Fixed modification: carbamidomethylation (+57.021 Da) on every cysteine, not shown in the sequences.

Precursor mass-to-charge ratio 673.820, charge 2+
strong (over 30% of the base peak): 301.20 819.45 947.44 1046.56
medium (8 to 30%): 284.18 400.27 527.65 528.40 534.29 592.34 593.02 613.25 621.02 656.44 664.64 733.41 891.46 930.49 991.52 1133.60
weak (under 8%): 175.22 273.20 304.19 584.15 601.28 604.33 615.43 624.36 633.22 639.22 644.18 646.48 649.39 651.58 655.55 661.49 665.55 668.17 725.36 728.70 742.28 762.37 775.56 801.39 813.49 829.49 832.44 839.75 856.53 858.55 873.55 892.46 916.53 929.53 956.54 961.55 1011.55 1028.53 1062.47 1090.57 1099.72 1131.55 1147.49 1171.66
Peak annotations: 175.22 = y1, 273.20 = a2, 284.18 = b2-NH3 or b5-H2O++, 301.20 = b2, 304.19 = y2, 400.27 = b3, 528.40 = b4, 534.29 = y4, 592.34 = y10++, 649.39 = y5, 664.64 = parent-H2O++, 762.37 = y6, 801.39 = y7-H2O, 813.49 = b7, 819.45 = y7, 929.53 = y8-H2O, 930.49 = y8-NH3, 947.44 = y8, 1028.53 = y9-H2O, 1046.56 = y9
Match: YHVQGLDTEER - high, 99%
Calculated monoisotopic mass: 1345.6262 Da; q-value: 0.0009; Precursor neutral mass: 1345.625 Da; Stretches of unproven order: T8-E9

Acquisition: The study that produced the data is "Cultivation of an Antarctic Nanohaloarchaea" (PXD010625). The protease used was trypsin. The mass spectrometer was Orbitrap Fusion Lumos. The fragment scans are low resolution (about ±0.5 m/z).